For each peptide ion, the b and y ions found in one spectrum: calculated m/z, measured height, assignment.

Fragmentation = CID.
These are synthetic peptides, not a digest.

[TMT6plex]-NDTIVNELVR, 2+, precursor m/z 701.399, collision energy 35
274.187=100 y2
344.213=1600 b1
387.271=3000 y3
459.240=8398 b2
516.314=800 y4
560.288=1800 b3
630.357=1200 y5
673.372=5400 b4
729.425=1700 y6
772.440=4299 b5
842.509=1500 y7
886.483=1500 b6
943.557=9999 y8
1015.526=4399 b7
1058.584=1800 y9
1128.610=2500 b8
1227.678=2199 b9

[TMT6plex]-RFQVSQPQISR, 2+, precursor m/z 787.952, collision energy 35
262.151=345 y2
375.235=690 y3
386.271=2413 b1
488.282=1034 b6^2
533.340=690 b2
536.809=1034 b7^2
600.346=9999 y5
657.380=3103 b9^2
661.398=1034 b3
700.896=6205 b10^2
728.405=1379 y6
760.467=3103 b4
815.437=2069 y7
847.499=1034 b5
914.505=1379 y8
975.557=5517 b6
1042.564=1379 y9
1189.632=7587 y10
1200.669=2069 b8
1313.753=1379 b9
1400.785=4482 b10

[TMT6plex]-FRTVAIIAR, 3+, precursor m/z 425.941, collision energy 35
175.119=2500 y1
246.156=1200 y2
267.173=3501 b2^2
317.697=1200 b3^2
359.240=3798 y3
367.232=500 b4^2
377.239=700 b1
402.750=1700 b5^2
450.293=400 y8^2
459.292=3501 b6^2
472.324=3601 y4
515.834=9999 b7^2
543.361=5800 y5
551.353=8100 b8^2
642.430=1600 y6
743.477=1500 y7
804.493=300 b5
917.577=1000 b6
1030.661=200 b7

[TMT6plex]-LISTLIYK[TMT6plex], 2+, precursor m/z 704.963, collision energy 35
343.254=6801 b1
376.276=3798 y1
456.338=6098 b2
539.339=9999 y2
543.370=3000 b3
644.418=3601 b4
652.423=7402 y3
757.502=6098 b5
765.507=3701 y4
866.555=3100 y5
870.586=7201 b6
953.587=9799 y6
1033.650=2300 b7
1066.671=7402 y7

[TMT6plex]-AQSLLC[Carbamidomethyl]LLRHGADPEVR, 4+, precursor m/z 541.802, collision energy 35
175.119=200 y1
250.645=300 y4^2
274.187=1800 y2
301.207=300 b1
343.677=200 y6^2
346.181=100 y9^3
372.188=500 y7^2
403.230=200 y3
421.570=300 y11^3
429.266=800 b2
440.717=100 y8^2
474.613=1899 b10^3
493.620=800 b11^3
500.283=4499 y4
512.609=1000 y13^3
516.298=1300 b3
517.299=1600 b12^3
518.768=900 y9^2
550.303=400 y14^3
555.642=9999 b13^3
575.310=1400 y10^2
579.314=100 y15^3
587.993=200 b14^3
615.310=500 y5
622.000=700 y16^3
629.382=2600 b4
631.007=3401 b15^3
631.852=3601 y11^2
642.887=800 b9^2
664.030=300 b16^3
686.347=200 y6
711.416=500 b10^2
711.867=5898 y12^2
739.927=200 b11^2
742.466=900 b5
743.368=600 y7
768.409=2099 y13^2
824.951=100 y14^2
832.959=500 b13^2
902.497=200 b6
1036.528=200 y9

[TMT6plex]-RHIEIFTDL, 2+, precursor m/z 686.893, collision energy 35
383.232=1100 b4^2
386.271=200 b1
439.774=1100 b5^2
495.245=200 y4
513.308=1500 b6^2
523.330=100 b2
563.832=1600 b7^2
608.329=400 y5
621.346=9999 b8^2
636.414=400 b3
765.457=500 b4
878.541=400 b5
987.515=100 y8
1025.609=200 b6

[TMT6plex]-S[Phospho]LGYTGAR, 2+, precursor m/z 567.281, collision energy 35
175.119=4599 y1
202.616=100 y4^2
246.156=1100 y2
303.178=2700 y3
312.659=200 y6^2
369.201=900 y7^2
397.169=5497 b1
404.225=5400 y4
567.289=400 y5
624.310=7001 y6
730.337=4699 b4
737.394=9999 y7
831.385=2400 b5
888.407=1700 b6
959.444=5097 b7

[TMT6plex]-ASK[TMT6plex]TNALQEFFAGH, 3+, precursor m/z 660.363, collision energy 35
213.098=500 y2
284.135=300 y3
388.239=100 b2
431.204=300 y4
480.798=600 b5^2
516.316=800 b6^2
572.858=1000 b7^2
578.272=500 y5
636.887=1999 b8^2
701.409=5898 b9^2
707.315=100 y6
774.943=4299 b10^2
796.425=100 y12^2
835.373=100 y7
839.941=400 y13^2
848.477=5698 b11^2
883.996=6201 b12^2
912.506=9999 b13^2
948.457=200 y8
1019.495=100 y9
1144.709=300 b7

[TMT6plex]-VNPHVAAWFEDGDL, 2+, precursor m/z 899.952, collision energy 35
329.239=1100 b1
419.177=100 y4
443.282=800 b2
459.772=1400 b7^2
540.334=200 b3
548.220=200 y5
552.811=900 b8^2
626.345=1100 b9^2
677.393=1700 b4
678.815=400 y12^2
690.867=1500 b10^2
695.288=600 y6
735.836=300 y13^2
748.380=3501 b11^2
776.462=5497 b5
834.404=9999 b13^2
847.499=1899 b6
881.368=800 y7
918.536=1999 b7
952.405=200 y8
1023.442=300 y9
1104.615=1800 b8
1122.510=200 y10
1251.684=500 b9
1259.569=100 y11
1356.622=300 y12
1470.665=1600 y13

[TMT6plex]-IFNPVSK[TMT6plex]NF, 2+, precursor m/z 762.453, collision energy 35
343.254=3899 b1
362.713=300 y4^2
460.774=300 y6^2
490.323=3300 b2
591.329=100 y8^2
604.366=7299 b3
622.892=4799 b7^2
637.387=1200 y3
679.913=9999 b8^2
701.418=800 b4
724.419=3100 y4
800.487=1600 b5
823.488=600 y5
887.519=800 b6
920.540=8100 y6
1034.583=3401 y7
1181.652=5600 y8

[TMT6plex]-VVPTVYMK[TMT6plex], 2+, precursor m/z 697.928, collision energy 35
329.239=3200 b1
376.276=800 y1
428.307=4399 b2
484.278=100 y6^2
507.316=700 y2
533.812=100 y7^2
626.407=400 b4
670.380=1600 y3
725.476=600 b5
769.448=300 y4
870.496=300 y5
888.539=500 b6
967.548=9999 y6
1019.580=500 b7
1066.617=2600 y7

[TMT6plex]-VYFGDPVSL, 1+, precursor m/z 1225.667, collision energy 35
492.302=500 b2
639.370=600 b3
696.392=400 b4
811.419=9999 b5
897.435=400 y8
908.472=200 b6
1007.540=1200 b7
1094.572=600 b8

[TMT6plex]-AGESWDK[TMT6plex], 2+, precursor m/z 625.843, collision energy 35
301.207=1100 b1
358.229=700 b2
376.276=9999 y1
447.232=600 y5^2
475.743=200 y6^2
487.271=3501 b3
491.303=1300 y2
574.303=1500 b4
677.382=1300 y3
760.383=800 b5
764.414=3200 y4
875.410=9301 b6
893.457=1700 y5
950.478=2099 y6

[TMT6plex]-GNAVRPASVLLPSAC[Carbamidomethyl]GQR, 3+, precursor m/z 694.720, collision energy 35
360.199=200 y3
364.224=800 b5^2
388.179=400 y7^2
444.721=200 y8^2
472.272=400 b3
491.785=300 b8^2
520.230=200 y4
541.319=600 b9^2
571.340=400 b4
591.267=200 y5
597.861=2600 b10^2
629.832=200 y12^2
654.404=4299 b11^2
678.299=9999 y6
702.930=100 b12^2
727.441=100 b5
746.446=400 b13^2
775.352=3000 y7
781.964=400 b14^2
805.943=300 y15^2
841.462=200 y16^2
861.980=400 b15^2
888.436=600 y8
890.490=300 b16^2
898.483=200 y17^2
954.520=1100 b17^2
1001.520=500 y9
1081.632=100 b9
1100.588=200 y10
1194.716=200 b10
1307.800=300 b11
1355.710=600 y13